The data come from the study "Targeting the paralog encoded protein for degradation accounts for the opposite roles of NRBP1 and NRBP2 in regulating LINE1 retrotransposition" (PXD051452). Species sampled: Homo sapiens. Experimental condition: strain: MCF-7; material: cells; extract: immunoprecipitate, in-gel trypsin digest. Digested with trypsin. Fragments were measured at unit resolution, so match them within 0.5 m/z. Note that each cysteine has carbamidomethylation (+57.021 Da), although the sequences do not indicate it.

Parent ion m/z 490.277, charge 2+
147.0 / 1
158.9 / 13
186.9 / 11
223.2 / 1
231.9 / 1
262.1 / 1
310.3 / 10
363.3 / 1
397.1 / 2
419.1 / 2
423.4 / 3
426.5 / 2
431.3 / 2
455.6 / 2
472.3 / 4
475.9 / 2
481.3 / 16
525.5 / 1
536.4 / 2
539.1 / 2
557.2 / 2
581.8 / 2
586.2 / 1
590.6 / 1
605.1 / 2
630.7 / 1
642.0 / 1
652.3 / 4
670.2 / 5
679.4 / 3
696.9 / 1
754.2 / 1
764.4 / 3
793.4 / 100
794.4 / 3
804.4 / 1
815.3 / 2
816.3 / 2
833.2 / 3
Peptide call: SVNE[Methyl]LIYK
Confidence: probable, 90%
Theoretical neutral mass: 978.5386 Da; Share of listed intensity explained: 79%; Cleavages seen: 5 of 7; Protein match: Large ribosomal subunit protein uL30 (RPL7, P18124); Residues: 149-156; Species: Homo sapiens
Peak annotations:
  158.9 a2
  186.9 b2
  310.3 y2
  423.4 y3
  481.3 p-18^2
  536.4 y4
  539.1 b5-18
  652.3 b6-18
  670.2 b6
  679.4 y5
  793.4 y6
  794.4 y6 isotope